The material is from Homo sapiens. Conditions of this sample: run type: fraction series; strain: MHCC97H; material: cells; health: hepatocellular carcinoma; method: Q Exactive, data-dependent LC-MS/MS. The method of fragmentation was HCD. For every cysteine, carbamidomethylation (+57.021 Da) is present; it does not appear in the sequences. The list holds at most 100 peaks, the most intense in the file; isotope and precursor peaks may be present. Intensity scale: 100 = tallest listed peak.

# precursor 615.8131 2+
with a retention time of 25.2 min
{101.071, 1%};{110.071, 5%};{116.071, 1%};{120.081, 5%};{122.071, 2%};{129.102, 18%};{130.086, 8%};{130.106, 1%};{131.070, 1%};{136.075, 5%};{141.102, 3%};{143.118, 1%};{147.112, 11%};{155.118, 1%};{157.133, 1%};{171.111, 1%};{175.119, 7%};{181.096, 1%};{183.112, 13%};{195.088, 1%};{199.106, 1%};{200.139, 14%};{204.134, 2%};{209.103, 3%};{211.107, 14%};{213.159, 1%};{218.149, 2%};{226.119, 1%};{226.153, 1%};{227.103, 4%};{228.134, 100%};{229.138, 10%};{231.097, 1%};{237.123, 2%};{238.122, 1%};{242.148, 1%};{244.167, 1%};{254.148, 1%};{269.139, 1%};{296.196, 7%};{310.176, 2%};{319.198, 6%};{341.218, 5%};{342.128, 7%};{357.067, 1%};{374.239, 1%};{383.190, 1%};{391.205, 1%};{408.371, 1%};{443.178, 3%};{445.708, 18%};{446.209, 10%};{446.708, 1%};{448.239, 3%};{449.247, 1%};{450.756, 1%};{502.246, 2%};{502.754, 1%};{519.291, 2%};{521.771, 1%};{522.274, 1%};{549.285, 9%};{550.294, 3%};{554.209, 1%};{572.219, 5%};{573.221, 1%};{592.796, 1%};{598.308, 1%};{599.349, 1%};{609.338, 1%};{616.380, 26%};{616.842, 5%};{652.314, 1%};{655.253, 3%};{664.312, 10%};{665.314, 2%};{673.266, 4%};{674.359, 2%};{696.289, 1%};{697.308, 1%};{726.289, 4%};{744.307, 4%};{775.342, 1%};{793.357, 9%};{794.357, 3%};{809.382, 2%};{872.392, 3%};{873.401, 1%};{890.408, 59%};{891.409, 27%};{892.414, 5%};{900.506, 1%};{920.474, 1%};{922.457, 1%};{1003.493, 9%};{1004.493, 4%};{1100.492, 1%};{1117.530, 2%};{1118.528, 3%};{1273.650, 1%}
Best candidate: INLPEDTETAK
Certainty: almost certain
Competing matches: none found
Modified residues: none; Molecular formula: C52H87N13O21; Bonds covered: 10 of 10; Species: Homo sapiens; Observed mass: 1229.612 Da
Assigned peaks:
- 147.11: y(1)
- 218.15: y(2)
- 319.20: y(3)
- 448.24: y(4)
- 549.29: y(5)
- 664.31: y(6)
- 793.36: y(7)
- 890.41: y(8)
- 445.71: y(8)^2
- 1003.49: y(9)
- 502.25: y(9)^2
- 1117.53: y(10)
- 228.13: b(2)
- 341.22: b(3)
- 129.10: y(1)-H2O
- 130.09: y(1)-NH3
- 775.34: y(7)-H2O
- 872.39: y(8)-H2O
- 211.11: b(2)-NH3
- 200.14: a(2)
- 199.11: int(PE-CO)
- 227.10: int(PE)
- 231.10: int(TE)
- 342.13: int(PED)
- 443.18: int(PEDT)
- 572.22: int(PEDTE)
- 673.27: int(PEDTET)
- 130.11: y(1)-H2O isotope
- 229.14: b(2) isotope
- 446.21: y(8)^2 isotope
- 446.71: y(8)^2 2nd isotope
- 573.22: int(PEDTE) isotope
- 665.31: y(6) isotope
- 794.36: y(7) isotope
- 873.40: y(8)-H2O isotope
- 891.41: y(8) isotope
- 892.41: y(8) 2nd isotope
- 1004.49: y(9) isotope